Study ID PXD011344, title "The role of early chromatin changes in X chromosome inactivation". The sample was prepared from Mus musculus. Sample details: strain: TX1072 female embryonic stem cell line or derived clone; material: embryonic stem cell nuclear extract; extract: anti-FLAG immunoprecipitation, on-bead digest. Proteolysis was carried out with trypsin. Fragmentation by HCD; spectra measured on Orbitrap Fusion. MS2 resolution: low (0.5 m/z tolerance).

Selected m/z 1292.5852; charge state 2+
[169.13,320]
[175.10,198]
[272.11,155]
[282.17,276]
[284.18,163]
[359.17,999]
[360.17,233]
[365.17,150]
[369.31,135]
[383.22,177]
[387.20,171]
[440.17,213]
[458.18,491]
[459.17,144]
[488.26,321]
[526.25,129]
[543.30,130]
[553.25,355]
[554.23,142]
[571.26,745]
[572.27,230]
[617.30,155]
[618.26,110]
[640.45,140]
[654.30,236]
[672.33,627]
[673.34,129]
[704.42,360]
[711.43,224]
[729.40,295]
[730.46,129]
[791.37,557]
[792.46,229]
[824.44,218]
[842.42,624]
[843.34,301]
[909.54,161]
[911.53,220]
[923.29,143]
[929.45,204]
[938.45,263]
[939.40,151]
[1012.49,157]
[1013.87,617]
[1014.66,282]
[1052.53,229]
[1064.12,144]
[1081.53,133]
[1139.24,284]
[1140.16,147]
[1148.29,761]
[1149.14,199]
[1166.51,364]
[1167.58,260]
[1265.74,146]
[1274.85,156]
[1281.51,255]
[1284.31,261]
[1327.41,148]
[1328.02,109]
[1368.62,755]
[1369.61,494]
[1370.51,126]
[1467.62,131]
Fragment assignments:
y3 +PSR: 359.17
y4 +E: 488.26
y5 +E: 617.30
y6 +S: 704.42
y7 +S: 791.37
y8 +F: 938.45
y9 +N: 1052.53
y10 +N: 1166.51
y11 +D: 1281.51
y12 +S: 1368.62
y13 +V: 1467.62
y20++: 1064.12
y22++ +PA: 1148.29
b4: 387.20
b5 +A: 458.18
b6 +L: 571.26
b7 +T: 672.33
b8 +G: 729.40
b9 +L: 842.42
b10 +S: 929.45
y22-H2O++: 1139.24
b3-H2O: 272.11
b5-H2O: 440.17
b6-H2O: 553.25
b7-H2O: 654.30
b8-H2O: 711.43
b9-H2O: 824.44
b10-H2O: 911.53
b11-H2O: 1012.49
a6: 543.30
b2 or y1: 175.10
y3 M+1: 360.17
b5 M+1: 459.17
b6-H2O M+1: 554.23
b6 M+1: 572.27
b7 M+1: 673.34
b8 M+1: 730.46
y7 M+1: 792.46
b9 M+1: 843.34
y8 M+1: 939.40
y10 M+1: 1167.58
y12 M+1: 1369.61
Peptide candidates: {"SSDPALTGLSTSVSDNNFSSEEPSR": "very high, 99%"}
Formula: C105H166N30O46 | Theoretical neutral mass: 2583.1572 Da | Precursor mass error: -0.5 ppm | Explained intensity: 76% | Bond coverage: 19 of 24 | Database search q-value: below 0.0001 | Protein: Partitioning defective 3 homolog (Pard3, Q99NH2) | Neutral mass: 2583.156 Da